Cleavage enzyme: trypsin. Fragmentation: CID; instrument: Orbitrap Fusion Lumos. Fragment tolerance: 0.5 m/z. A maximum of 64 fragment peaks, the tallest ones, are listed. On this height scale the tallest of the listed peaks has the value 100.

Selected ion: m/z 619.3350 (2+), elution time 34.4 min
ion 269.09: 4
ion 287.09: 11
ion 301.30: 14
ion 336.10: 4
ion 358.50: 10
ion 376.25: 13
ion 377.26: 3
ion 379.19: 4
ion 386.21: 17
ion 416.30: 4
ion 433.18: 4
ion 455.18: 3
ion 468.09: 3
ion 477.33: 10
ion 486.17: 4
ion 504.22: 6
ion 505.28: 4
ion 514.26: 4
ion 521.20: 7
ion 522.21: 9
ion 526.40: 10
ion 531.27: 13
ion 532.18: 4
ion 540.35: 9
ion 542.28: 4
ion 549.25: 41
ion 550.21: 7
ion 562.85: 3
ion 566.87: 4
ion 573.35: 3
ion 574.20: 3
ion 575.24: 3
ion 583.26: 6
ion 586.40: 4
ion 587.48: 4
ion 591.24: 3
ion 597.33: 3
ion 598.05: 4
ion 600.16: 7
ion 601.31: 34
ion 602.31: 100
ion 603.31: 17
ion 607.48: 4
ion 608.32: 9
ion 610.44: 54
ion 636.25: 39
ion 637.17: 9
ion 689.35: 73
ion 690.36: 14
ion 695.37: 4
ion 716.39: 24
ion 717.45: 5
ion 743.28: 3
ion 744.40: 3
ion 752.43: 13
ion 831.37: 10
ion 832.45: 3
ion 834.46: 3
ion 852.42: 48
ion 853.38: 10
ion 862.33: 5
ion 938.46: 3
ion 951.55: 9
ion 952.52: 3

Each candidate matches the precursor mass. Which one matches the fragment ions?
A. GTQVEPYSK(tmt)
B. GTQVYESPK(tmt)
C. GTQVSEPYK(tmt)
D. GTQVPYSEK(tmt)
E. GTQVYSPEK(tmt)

Answer: E (GTQVYSPEK(tmt)). Matched b and y ions stand at 8 for A, 10 for B, 10 for C, 9 for D and 13 for E.

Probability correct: 99%
Peak identities: b3-H2O 269.09; b3 287.09; y1 376.25; y1 iso1 377.26; b4 386.21; y2 505.28; a5 521.20; b5-H2O or y7-H2O++ 531.27; y7++ 540.35; b5 549.25; b5 iso1 550.21; y3 602.31; y3 iso1 603.31; parent-H2O++ 610.44; b6 636.25; b6 iso1 637.17; y4 689.35; y4 iso1 690.36; y5 852.42; y5 iso1 853.38; b8 862.33; y6 951.55; y6 iso1 952.52